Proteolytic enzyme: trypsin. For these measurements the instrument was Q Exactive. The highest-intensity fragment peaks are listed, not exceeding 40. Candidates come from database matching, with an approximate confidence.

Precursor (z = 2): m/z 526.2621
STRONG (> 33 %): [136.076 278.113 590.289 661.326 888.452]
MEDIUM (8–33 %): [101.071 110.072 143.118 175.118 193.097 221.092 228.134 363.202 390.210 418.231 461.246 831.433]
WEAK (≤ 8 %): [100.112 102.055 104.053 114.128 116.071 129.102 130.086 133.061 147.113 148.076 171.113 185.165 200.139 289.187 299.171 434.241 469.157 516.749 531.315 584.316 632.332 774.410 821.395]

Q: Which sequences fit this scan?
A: YGGLAEASQR - 99%

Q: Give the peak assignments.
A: 136.076 = imm Y, 661.326 = y6, 278.113 = b3, 888.452 = y9, 590.289 = y5, 221.092 = b2, 461.246 = y4, 831.433 = y8, 193.097 = a2, 143.118 = internal-GL-CO, 175.118 = y1, 101.071 = imm Q, 228.134 = internal-GGL, 390.210 = y3, 299.171 = internal-GGLA, 774.410 = y7, 102.055 = imm E, 171.113 = internal-GL

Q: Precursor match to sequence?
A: Calculation gives m/z 526.2620, hence an error of +0.2 ppm.

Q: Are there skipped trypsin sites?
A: No missed cleavages.

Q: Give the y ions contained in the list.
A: y1, y3, y4, y5, y6, y7, y8 and y9.

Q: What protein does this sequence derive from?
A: Malonyl-CoA decarboxylase, mitochondrial (Mlycd, Q99J39), residues 74 to 83.